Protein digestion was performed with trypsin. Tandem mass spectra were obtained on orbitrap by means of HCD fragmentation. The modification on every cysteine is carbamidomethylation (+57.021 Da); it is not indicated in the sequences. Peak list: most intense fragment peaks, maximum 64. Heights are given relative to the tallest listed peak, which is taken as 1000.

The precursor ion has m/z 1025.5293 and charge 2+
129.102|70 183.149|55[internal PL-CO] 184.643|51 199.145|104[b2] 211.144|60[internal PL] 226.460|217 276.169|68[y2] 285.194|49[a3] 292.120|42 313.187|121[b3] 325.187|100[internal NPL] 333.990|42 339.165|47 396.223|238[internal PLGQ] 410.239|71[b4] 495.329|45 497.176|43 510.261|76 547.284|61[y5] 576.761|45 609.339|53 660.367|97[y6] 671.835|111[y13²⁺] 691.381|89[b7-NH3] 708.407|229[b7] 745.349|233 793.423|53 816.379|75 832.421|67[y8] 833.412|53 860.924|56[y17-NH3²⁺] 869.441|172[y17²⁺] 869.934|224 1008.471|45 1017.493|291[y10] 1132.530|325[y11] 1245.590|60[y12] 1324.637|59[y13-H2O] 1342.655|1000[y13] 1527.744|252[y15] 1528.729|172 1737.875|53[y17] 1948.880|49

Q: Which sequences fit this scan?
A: VVNPLGQPIDGQGDIAAETR - firm

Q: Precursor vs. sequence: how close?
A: Since the calculated m/z is 1025.5318, the error works out to -2.5 ppm.

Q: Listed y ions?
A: y2, y5, y6, y8, y10, y11, y12, y13, y15 and y17.